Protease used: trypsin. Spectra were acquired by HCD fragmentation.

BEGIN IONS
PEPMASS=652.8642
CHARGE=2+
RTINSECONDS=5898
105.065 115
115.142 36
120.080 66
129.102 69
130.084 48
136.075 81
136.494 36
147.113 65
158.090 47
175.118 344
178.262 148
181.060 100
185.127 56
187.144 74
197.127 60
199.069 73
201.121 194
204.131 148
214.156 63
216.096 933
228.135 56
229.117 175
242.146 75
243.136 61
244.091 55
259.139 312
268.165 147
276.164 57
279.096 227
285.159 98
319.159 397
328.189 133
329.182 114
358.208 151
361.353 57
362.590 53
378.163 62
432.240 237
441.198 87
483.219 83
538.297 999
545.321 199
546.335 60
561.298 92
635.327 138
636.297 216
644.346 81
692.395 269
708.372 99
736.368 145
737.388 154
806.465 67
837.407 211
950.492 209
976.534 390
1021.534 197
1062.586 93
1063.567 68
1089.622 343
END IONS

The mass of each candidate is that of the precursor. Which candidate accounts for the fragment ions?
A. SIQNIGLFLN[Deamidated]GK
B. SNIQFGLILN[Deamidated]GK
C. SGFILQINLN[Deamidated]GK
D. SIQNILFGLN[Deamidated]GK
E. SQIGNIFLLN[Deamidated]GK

E. b and y ions matched to peaks: 8 for A, 5 for B, 4 for C, 7 for D and 10 for E.

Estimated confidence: 0.99
Assigned peaks:
- 120.080: immonium F
- 129.102: y_1-H2O+
- 130.084: y_1-NH3+
- 147.113: y_1+
- 199.069: b_2-NH3+
- 204.131: y_2+
- 216.096: b_2+
- 319.159: y_3+
- 329.182: b_3+
- 432.240: y_4+
- 483.219: b_5-NH3+
- 545.321: y_5+
- 644.346: precursor-NH3++
- 692.395: y_6+
- 976.534: y_9+
- 1089.622: y_10+